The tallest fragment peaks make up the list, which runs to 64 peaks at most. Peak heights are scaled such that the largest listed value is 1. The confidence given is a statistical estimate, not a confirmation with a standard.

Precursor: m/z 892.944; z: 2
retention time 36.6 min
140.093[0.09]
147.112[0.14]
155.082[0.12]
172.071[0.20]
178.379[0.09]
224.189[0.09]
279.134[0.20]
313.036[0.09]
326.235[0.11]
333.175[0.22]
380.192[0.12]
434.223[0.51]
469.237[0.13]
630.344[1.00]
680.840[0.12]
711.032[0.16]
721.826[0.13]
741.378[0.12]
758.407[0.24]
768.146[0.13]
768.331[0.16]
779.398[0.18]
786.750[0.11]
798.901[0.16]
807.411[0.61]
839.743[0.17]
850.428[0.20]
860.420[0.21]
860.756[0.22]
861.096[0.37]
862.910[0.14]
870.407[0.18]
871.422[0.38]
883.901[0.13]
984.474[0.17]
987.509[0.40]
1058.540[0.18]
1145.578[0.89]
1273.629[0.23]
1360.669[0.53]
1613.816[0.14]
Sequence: [+43.0058]-QGPVSQSATQQPVTADK (99%)
Modified residues: carbamylation on the N-terminus; Elemental formula: C73H121N23O29; Monoisotopic mass: 1783.8701 Da; Intensity explained: 60%; Bond coverage: 11 of 16; From protein: WW domain-containing adapter protein with coiled-coil (WAC, Q9BTA9); Residues: 487-503; Order taken from the database: G2-V4, T9-Q10, P12-V13, A15-D16
Assignments: y6 630.34, y11 1145.58, y16(2+) 807.41, y13 1360.67, y4 434.22, y9 987.51, y7 758.41, y12 1273.63, y3 333.18, b1 172.07, y10 1058.54, y16-NH3(2+) 798.90, y1 147.11, y16 1613.82, y7-NH3 741.38, int GP 155.08, y13(2+) 680.84

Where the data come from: In terms of species, the sample is from Homo sapiens. Experimental condition: strain: U2OS; treatment: hydroxyurea; time: 24 h; extract: His10-SUMO-2 conjugate purification (denaturing). Protease used: trypsin. The fragmentation method was HCD.